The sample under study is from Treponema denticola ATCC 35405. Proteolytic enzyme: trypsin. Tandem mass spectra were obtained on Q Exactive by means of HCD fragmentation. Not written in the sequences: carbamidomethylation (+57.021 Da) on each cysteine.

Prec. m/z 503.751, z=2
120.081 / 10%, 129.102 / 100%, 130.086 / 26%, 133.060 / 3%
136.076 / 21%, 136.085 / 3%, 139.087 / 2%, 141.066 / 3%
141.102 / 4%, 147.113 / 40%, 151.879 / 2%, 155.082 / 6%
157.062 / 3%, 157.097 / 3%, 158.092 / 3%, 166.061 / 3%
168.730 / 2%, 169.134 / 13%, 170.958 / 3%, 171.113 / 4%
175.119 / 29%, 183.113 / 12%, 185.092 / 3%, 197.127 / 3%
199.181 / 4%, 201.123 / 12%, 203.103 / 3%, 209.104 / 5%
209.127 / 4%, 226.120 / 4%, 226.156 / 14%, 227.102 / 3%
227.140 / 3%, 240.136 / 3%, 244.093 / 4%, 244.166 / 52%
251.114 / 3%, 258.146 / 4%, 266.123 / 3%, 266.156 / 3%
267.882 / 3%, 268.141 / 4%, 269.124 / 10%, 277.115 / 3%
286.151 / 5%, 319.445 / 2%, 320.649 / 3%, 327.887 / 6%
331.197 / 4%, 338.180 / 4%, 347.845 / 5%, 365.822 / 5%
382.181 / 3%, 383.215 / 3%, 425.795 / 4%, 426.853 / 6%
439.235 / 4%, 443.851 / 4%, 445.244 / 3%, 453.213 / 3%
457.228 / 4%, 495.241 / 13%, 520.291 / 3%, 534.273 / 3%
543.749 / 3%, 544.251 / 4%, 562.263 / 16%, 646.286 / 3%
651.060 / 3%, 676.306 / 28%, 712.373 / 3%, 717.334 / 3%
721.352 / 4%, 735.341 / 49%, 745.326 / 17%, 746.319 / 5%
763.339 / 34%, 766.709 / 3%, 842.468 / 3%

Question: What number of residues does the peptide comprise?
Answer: Length: 8 residues.

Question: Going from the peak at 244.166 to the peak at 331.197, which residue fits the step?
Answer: The step is 87.031; serine (S) has residue mass 87.032 and matches it.

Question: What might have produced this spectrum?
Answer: ERFENSPK (0.99)

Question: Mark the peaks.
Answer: 147.113 [y1]; 244.166 [y2]; 331.197 [y3]; 445.244 [y4]; 721.352 [y6]; 439.235 [y7++]; 286.151 [b2]; 562.263 [b4]; 676.306 [b5]; 763.339 [b6]; 129.102 [y1-H2O]; 130.086 [y1-NH3]; 226.156 [y2-H2O]; 227.140 [y2-NH3]; 268.141 [b2-H2O]; 269.124 [b2-NH3]; 544.251 [b4-H2O]; 745.326 [b6-H2O]; 735.341 [a6]; 495.241 [prec-NH3++]; 120.081 [F immonium]

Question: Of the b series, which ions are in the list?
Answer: b2, b4, b5 and b6.